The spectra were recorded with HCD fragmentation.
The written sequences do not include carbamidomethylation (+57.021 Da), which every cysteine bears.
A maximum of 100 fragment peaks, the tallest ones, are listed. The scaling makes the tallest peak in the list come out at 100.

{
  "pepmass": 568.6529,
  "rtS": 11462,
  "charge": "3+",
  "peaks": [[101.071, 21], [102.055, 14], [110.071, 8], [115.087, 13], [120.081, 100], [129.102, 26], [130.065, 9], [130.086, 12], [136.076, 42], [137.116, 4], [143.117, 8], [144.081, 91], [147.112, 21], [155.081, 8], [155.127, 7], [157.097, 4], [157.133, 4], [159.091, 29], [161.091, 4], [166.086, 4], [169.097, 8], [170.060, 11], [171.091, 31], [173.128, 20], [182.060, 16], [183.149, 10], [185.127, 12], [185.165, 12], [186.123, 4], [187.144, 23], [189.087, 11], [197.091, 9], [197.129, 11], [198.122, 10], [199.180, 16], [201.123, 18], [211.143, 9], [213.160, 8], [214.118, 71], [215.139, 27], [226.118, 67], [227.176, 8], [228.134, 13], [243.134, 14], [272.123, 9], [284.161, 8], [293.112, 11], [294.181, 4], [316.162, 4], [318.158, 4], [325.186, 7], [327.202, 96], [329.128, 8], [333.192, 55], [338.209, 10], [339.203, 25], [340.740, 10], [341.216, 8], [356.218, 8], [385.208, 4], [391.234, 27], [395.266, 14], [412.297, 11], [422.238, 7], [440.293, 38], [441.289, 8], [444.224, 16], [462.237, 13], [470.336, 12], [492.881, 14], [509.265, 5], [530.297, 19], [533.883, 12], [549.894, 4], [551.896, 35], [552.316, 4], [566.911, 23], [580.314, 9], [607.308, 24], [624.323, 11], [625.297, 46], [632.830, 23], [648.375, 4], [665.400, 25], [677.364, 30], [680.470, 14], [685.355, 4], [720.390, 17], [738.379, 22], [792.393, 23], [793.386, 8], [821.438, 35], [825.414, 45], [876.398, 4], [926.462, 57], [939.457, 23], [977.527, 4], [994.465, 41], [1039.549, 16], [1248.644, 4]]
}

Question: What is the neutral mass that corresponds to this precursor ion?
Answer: 1702.937 Da = 3 × (m/z − 1.00728).

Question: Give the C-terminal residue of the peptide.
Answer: Lysine, written K.

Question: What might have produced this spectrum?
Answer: VNLIPQITSIYEWK
How sure: 0.99

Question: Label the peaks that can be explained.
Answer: b(3) at 327.202; b(2) at 214.118; y(7) at 926.462; y(2) at 333.192; y(4) at 625.297; y(6) at 825.414; immonium Y at 136.076; immonium W at 159.091; y(1)-H2O at 129.102; b(6) at 665.400; internal-IPQ at 339.203; y(10)++ at 632.830; y(5) at 738.379; y(1) at 147.112; immonium Q at 101.071; y(8) at 1039.549; y(3)-H2O at 444.224; immonium E at 102.055; y(3) at 462.237; y(1)-NH3 at 130.086; y(10)-NH3++ at 624.323; b(2)-NH3 at 197.091; internal-NLI at 341.216; a(2) at 186.123; b(6)-NH3 at 648.375; y(2)-NH3 at 316.162
Apparently also in the isolation window: EILVGDVGVTITDPFK [z=3] - b(2) at 243.134; y(2) at 294.181; b(3) at 356.218; y(3) at 391.234; y(5) at 607.308; y(6) at 720.390; y(7) at 821.438; y(9) at 977.527; y(12) at 1248.644